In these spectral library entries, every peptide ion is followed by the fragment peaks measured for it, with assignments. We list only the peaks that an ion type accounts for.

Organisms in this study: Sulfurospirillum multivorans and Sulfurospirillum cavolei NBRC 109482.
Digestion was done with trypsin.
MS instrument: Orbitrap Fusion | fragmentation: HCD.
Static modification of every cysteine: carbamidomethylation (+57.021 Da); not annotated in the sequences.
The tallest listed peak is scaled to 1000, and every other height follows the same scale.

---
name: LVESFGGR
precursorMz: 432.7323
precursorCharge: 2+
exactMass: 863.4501
mz: [158.093,175.119,185.165,199.072,201.124,213.160,215.114,217.082,218.619,229.118,232.141,272.135,289.162,342.203,419.204,436.231,505.253,506.237,523.263,634.296,635.277,652.306,751.375]
intensity: [42,61,742,18,38,188,20,14,18,29,19,63,106,10,41,94,11,19,369,164,14,1000,178]
ion: ["y(1)-NH3","y(1)","a(2)","int. ES-H2O","int. VE-CO","b(2)","y(2)-NH3","int. ES","y(4)^2","int. VE","y(2)","y(3)-NH3","y(3)","b(3)","y(4)-NH3","y(4)","y(5)-H2O","y(5)-NH3","y(5)","y(6)-H2O","y(6)-NH3","y(6)","y(7)"]
Estimated confidence: high

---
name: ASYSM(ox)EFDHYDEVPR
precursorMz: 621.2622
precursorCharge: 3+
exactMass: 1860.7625
mz: [131.082,136.076,159.077,175.119,201.124,223.108,229.118,235.075,251.103,255.145,272.172,277.085,304.129,364.118,371.240,458.220,500.283,515.734,568.572,589.268,615.311,644.784,653.790,695.308,727.308,738.824,761.819,770.824,778.374,820.357,843.350,852.355,863.872,895.871,915.434,1030.461,1177.530,1306.572]
intensity: [225,1000,174,77,42,347,49,59,103,81,226,32,82,52,147,125,219,53,36,127,221,106,184,149,211,469,101,637,281,196,40,174,66,71,204,160,107,64]
ion: ["a(2)","imm. Y","b(2)","y(1)","int. EV-CO","int. SY-CO","int. EV","int. SM(ox)","int. SY","y(2)-NH3","y(2)","int. M(ox)E","b(3)-H2O","int. SM(ox)E","y(3)","y(7)^2","y(4)","y(8)^2","y(13)^3","y(9)^2","y(5)","y(10)-H2O^2","y(10)^2","y(11)-CH4SO^2","y(11)^2","y(12)-CH4SO^2","y(12)-H2O^2","y(12)^2","y(6)","y(13)-CH4SO^2","y(13)-H2O^2","y(13)^2","y(14)-CH4SO^2","y(14)^2","y(7)","y(8)","y(9)","y(10)"]
Estimated confidence: high

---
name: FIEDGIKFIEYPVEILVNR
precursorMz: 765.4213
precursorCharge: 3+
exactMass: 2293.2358
mz: [102.055,120.081,136.076,169.133,175.119,185.165,197.128,213.160,215.139,233.165,243.134,261.160,289.162,302.098,326.171,342.203,388.230,390.203,439.254,470.284,501.314,518.297,551.816,562.250,614.398,647.339,675.336,743.441,803.430,842.510,939.563,950.498,1017.550,1063.586,1102.626,1192.625,1231.669,1355.688,1491.820]
intensity: [48,491,789,298,153,101,185,62,82,521,113,223,83,51,188,51,252,73,49,359,335,84,92,67,386,74,71,875,127,399,1000,96,137,65,146,254,117,153,74]
ion: ["imm. E","imm. F","imm. Y","int. PV-CO","y(1)","int. LV-CO","int. PV","int. LV","int. IE-CO","a(2)","int. IE","b(2)","y(2)","int. EDG","int. PVE","int. VEI","y(3)","b(3)","int. PVEI","y(8)^2","y(4)","int. KFIE","y(9)^2","b(5)","y(5)","a(6)","b(6)","y(6)","b(7)","y(7)","y(8)","b(8)","y(17)^2","b(9)","y(9)","b(10)","y(10)","b(11)","y(12)"]
Estimated confidence: high

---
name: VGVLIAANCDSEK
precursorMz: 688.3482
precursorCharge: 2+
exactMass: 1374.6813
mz: [129.102,147.113,157.097,185.129,185.165,199.181,213.160,227.176,228.171,256.166,258.145,270.181,276.155,298.213,326.244,341.255,363.188,369.250,383.266,390.108,454.339,461.146,478.215,482.335,504.228,525.376,553.372,638.246,735.262,752.290,823.327,876.354,877.336,894.364,990.422,1007.448,1120.532,1276.623]
intensity: [48,28,78,13,44,96,63,60,21,520,13,177,13,18,16,202,82,243,103,18,54,13,54,35,14,15,14,83,21,178,410,26,20,1000,17,531,196,28]
ion: ["a(2)","y(1)","b(2)","int. IA","int. VL-CO","int. LI-CO","int. VL","int. LI","a(3)","b(3)","y(2)-H2O","int. GVL","y(2)","int. LIA","int. VLI","a(4)","y(3)","b(4)","int. GVLI","int. NCD","a(5)","int. ANCD","y(4)","b(5)","y(9)^2","a(6)","b(6)","y(5)","y(6)-NH3","y(6)","y(7)","y(8)-H2O","y(8)-NH3","y(8)","y(9)-NH3","y(9)","y(10)","y(12)"]
Estimated confidence: high

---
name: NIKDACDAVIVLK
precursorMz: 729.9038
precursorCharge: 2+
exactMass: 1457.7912
mz: [129.102,130.086,147.113,185.165,200.139,213.160,228.134,242.187,244.129,260.197,339.203,347.102,359.266,444.698,446.171,454.230,471.257,472.350,494.233,542.294,550.775,571.419,607.827,616.341,642.456,672.883,721.392,757.483,817.353,888.390,917.514,970.431,987.458,988.551,1085.568,1100.542,1103.578,1199.610,1231.674]
intensity: [794,104,302,51,1000,60,225,103,45,405,37,32,277,118,32,47,141,173,154,63,78,38,53,838,104,107,208,66,65,181,153,38,405,230,105,202,640,105,397]
ion: ["y(1)-H2O","y(1)-NH3","y(1)","int. VI-CO","a(2)","int. VI","b(2)","y(2)-H2O","int. KD","y(2)","b(3)-NH3","int. DAC","y(3)","b(8)^2","int. CDAV","b(4)-NH3","b(4)","y(4)","b(9)^2","b(5)","b(10)^2","y(5)","y(11)-NH3^2","y(11)^2","y(6)","y(12)^2","precursor-NH3^2","y(7)","b(7)","b(8)","y(8)","b(9)-NH3","b(9)","y(9)","y(10)-H2O","b(10)","y(10)","b(11)","y(11)"]
Estimated confidence: high

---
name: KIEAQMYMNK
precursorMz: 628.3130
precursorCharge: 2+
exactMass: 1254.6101
mz: [129.102,130.086,136.076,147.113,214.191,224.176,242.186,243.134,244.129,261.156,295.111,311.137,329.145,353.218,371.229,392.196,460.186,553.298,555.260,570.325,619.800,686.301,701.366,814.360,836.435,864.430,885.396,995.471,996.426,1014.439,1109.512,1110.499,1127.523]
intensity: [1000,77,109,168,37,55,76,35,90,230,33,41,71,42,55,151,46,41,141,38,93,116,125,60,34,122,179,91,70,531,36,73,253]
ion: ["y(1)-H2O","y(1)-NH3","imm. Y","y(1)","a(2)","b(2)-H2O","b(2)","int. IE","y(2)-NH3","y(2)","int. MY","int. EAQ-H2O","int. EAQ","b(3)-H2O","b(3)","y(3)","int. EAQM","b(5)-NH3","y(4)","b(5)","precursor-NH3^2","y(5)","b(6)","y(6)","a(7)","b(7)","y(7)","b(8)","y(8)-H2O","y(8)","b(9)","y(9)-NH3","y(9)"]
Estimated confidence: high